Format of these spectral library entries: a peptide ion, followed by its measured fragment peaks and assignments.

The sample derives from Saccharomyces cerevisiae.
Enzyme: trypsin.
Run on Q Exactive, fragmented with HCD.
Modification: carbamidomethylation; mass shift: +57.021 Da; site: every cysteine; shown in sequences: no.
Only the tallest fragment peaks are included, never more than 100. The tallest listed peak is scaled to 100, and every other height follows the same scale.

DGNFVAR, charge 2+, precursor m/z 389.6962
<pre>
120.080 [16] (imm F)
127.050 [15]
129.065 [1]
129.102 [4]
130.086 [1]
136.075 [1]
145.060 [19] (a2)
147.112 [2]
155.044 [4] (b2-H2O)
157.107 [3] (y1-H2O)
158.092 [10] (y1-NH3)
171.112 [3] (int. VA)
172.070 [8] (int. GN)
173.055 [20] (b2)
175.086 [1]
175.118 [49] (y1)
175.126 [1]
186.123 [4]
197.127 [4]
199.106 [1]
211.118 [1]
217.096 [4]
219.148 [5] (int. FV-CO)
224.065 [6]
227.102 [1]
228.144 [1] (y2-H2O)
229.128 [19] (y2-NH3)
234.122 [9] (int. NF-CO)
245.091 [4]
246.155 [100] (y2)
246.649 [2] (y4++)
247.143 [3] (int. FV)
252.060 [3]
259.103 [1] (a3)
262.117 [5] (int. NF)
269.086 [12] (b3-H2O)
274.103 [1]
274.117 [5]
284.101 [1]
286.643 [9]
287.097 [16] (b3)
299.137 [5]
300.202 [1]
310.186 [1]
316.163 [4]
328.196 [3] (y3-NH3)
328.659 [3]
329.123 [3]
345.200 [1]
345.222 [63] (y3)
345.244 [1]
354.107 [3]
355.067 [1]
355.206 [2]
361.185 [3] (int. NFV)
371.133 [7]
373.185 [11]
383.169 [5]
399.126 [1]
425.180 [9]
428.189 [3]
434.165 [1] (b4)
453.174 [6]
470.201 [9]
475.265 [3] (y4-NH3)
488.210 [4]
492.253 [1]
492.290 [66] (y4)
502.274 [1]
534.293 [3]
572.281 [3]
589.306 [15] (y5-NH3)
606.333 [17] (y5)
646.328 [12] (y6-NH3)
656.311 [3]
663.352 [5] (y6)
673.337 [10]
674.321 [8]
</pre>
Reliability: 0.99

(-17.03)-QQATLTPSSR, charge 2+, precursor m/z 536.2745
<pre>
120.081 [16]
129.066 [10]
129.102 [9]
130.086 [6]
136.075 [10]
141.102 [1]
145.097 [7] (int. AT-CO)
147.112 [8]
149.044 [1]
155.081 [4] (int. AT-H2O)
158.092 [3] (y1-NH3)
167.055 [3]
173.091 [8] (int. AT)
175.118 [10] (y1)
185.092 [1] (int. PS)
187.144 [7] (int. TL-CO)
191.117 [9]
195.076 [3]
197.128 [4] (int. TL-H2O)
199.107 [1] (int. TP)
204.134 [6]
212.102 [9] (a2)
215.138 [10] (int. TL)
217.081 [1]
219.112 [1]
222.086 [1] (b2-H2O)
223.071 [3] (b2-NH3)
223.621 [1]
228.097 [1]
239.094 [3]
240.097 [48] (b2)
240.110 [1]
245.076 [5]
248.159 [2]
262.150 [3] (y2)
263.102 [2]
265.140 [1] (y5-H2O++)
266.112 [3]
268.165 [1]
281.050 [3]
283.140 [3] (a3)
294.108 [1] (b3-NH3)
298.175 [3] (int. TLT-H2O)
299.061 [21]
310.175 [4]
311.134 [24] (b3)
316.185 [4] (int. TLT)
321.681 [1] (y6-H2O++)
323.133 [1]
344.975 [2]
349.182 [3] (y3)
359.026 [1]
365.197 [5]
366.176 [4]
368.156 [3]
377.143 [5]
384.186 [4] (a4)
394.171 [53] (b4-H2O)
400.715 [1]
407.722 [2] (y8-H2O++)
412.181 [21] (b4)
415.035 [4]
424.181 [1]
428.222 [5] (y4-H2O)
429.207 [10] (y4-NH3)
446.234 [100] (y4)
462.233 [4]
474.254 [3]
479.259 [9]
486.750 [2]
495.151 [1]
503.256 [17]
503.292 [3]
507.255 [5] (b5-H2O)
518.946 [4]
529.271 [3] (y5-H2O)
530.255 [1] (y5-NH3)
547.281 [67] (y5)
608.299 [3] (b6-H2O)
626.313 [3] (b6)
627.315 [3]
632.336 [1]
640.256 [1]
642.355 [7] (y6-H2O)
651.241 [8]
660.365 [34] (y6)
717.387 [1]
729.386 [13]
736.329 [3]
743.401 [1] (y7-H2O)
753.338 [1]
761.412 [14] (y7)
764.326 [8]
800.422 [4]
814.439 [2] (y8-H2O)
832.450 [10] (y8)
915.448 [4]
972.499 [3]
973.497 [3]
1030.480 [3]
</pre>
Reliability: 0.99

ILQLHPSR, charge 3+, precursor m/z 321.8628
<pre>
120.081 [2]
129.066 [2]
129.102 [9]
130.086 [5]
131.118 [14]
136.076 [9]
141.065 [1]
143.081 [2]
147.112 [8]
149.023 [1]
157.097 [1] (int. PS-CO)
157.133 [7]
158.092 [3] (y1-NH3)
166.061 [4]
169.133 [2]
173.128 [3]
175.119 [26] (y1)
178.133 [4]
180.105 [3] (y3++)
185.092 [2] (int. PS)
185.128 [1]
191.084 [2]
196.144 [13]
197.128 [9]
199.180 [14] (a2)
202.118 [2]
208.097 [4]
214.155 [8] (int. LQ-CO)
219.079 [2]
223.155 [7] (int. LH-CO)
224.139 [10]
225.123 [8]
227.175 [2] (b2)
234.123 [5]
235.118 [5] (int. HP)
242.149 [28] (int. LQ)
245.124 [3] (y2-NH3)
248.634 [14] (y4++)
251.150 [15] (int. LH)
255.145 [4]
256.165 [3]
262.151 [7] (y2)
272.171 [3]
274.129 [2]
281.904 [2]
292.165 [1]
299.171 [1]
301.186 [2]
305.176 [3] (y5++)
310.176 [15]
318.192 [2]
324.166 [2]
334.186 [7]
341.193 [6] (y3-H2O)
342.176 [13] (y3-NH3)
353.663 [2]
355.233 [4] (b3)
359.203 [100] (y3)
360.690 [11] (y6-NH3++)
362.181 [10]
369.206 [1] (y6++)
379.207 [3] (int. QLH)
408.229 [3]
425.747 [5] (y7++)
441.216 [3]
457.277 [2]
458.272 [12]
461.224 [1]
464.298 [1]
478.251 [3] (y4-H2O)
479.233 [2] (y4-NH3)
496.262 [46] (y4)
528.248 [12]
528.313 [3]
530.248 [2]
609.345 [38] (y5)
720.378 [5] (y6-NH3)
737.405 [7] (y6)
</pre>
Reliability: 0.99